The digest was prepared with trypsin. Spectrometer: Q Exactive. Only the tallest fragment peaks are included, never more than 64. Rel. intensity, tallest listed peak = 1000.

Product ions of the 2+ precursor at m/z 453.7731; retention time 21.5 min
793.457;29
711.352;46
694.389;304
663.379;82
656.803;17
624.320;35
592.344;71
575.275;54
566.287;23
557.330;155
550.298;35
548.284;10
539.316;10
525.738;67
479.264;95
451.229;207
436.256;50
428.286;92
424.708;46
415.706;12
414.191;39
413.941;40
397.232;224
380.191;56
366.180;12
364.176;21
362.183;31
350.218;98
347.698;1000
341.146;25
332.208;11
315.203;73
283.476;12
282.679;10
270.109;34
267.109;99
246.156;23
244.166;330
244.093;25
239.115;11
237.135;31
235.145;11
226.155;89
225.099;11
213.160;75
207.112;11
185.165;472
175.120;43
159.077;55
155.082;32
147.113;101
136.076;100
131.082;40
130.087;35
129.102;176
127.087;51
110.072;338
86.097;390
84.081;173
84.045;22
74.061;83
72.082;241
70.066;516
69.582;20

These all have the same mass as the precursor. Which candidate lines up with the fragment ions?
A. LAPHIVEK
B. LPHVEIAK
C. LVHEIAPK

Chosen: C (LVHEIAPK).

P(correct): 0.99
Peak identities: P immonium 70.066, V immonium 72.082, E-H2O immonium 84.045, K-NH3 immonium 84.081, L/I immonium 86.097, H immonium 110.072, y1-H2O 129.102, y1-NH3 130.087, y1 147.113, a2 185.165, b2 213.160, y2-H2O 226.155, internal-VH 237.135, internal-HE-CO 239.115, y2 244.166, internal-HE 267.109, y3 315.203, b3-H2O 332.208, y6++ 347.698, b3 350.218, internal-HEI-H2O 362.183, internal-VHE 366.180, internal-HEI 380.191, y7++ 397.232, y4 428.286, internal-HEIA 451.229, b4 479.264, y5-H2O 539.316, y5 557.330, b5 592.344, b6 663.379, y6 694.389, y7 793.457